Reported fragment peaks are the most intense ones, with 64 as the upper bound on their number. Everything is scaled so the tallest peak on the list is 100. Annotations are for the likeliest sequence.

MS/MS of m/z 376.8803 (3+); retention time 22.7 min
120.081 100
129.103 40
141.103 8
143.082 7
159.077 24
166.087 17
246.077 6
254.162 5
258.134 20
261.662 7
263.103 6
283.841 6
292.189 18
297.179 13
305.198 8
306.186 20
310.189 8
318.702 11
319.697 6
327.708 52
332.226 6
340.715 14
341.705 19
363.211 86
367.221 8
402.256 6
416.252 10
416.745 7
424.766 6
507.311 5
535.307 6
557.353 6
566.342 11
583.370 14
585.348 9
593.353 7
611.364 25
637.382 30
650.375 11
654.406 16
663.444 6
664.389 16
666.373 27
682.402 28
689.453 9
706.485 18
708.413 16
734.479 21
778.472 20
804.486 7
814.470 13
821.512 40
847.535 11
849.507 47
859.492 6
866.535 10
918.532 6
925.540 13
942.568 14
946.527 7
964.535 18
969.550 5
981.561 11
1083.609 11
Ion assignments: 120.081 -> immonium F; 849.507 -> b7; 821.512 -> a7; 159.077 -> a2; 166.087 -> y1; 942.568 -> y7; 925.540 -> y7-17; 814.470 -> y6; 416.252 -> b7-18^2; 416.745 -> b7-17^2; 946.527 -> b8-17; 263.103 -> y2-17; 507.311 -> y8^2
Call: DAKKRIHNF, probability 99%
Formula: C50H81N17O13; Bonds covered: 5 of 8; Protein: Rhotekin-2 (RTKN2, Q8IZC4); Protein positions: 350-358; Taxon: Homo sapiens; Precursor neutral mass: 1127.619 Da; Order taken from the database: K4-H7

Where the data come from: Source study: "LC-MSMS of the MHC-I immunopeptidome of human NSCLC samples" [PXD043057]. The sample material stems from Homo sapiens. Sample conditions: material: lung tumor tissue; clinical group: non-small cell lung carcinoma; extract: MHC class I immunoprecipitation (W6/32), eluted peptides. The samples were not digested with a protease. The measurements were made on orbitrap.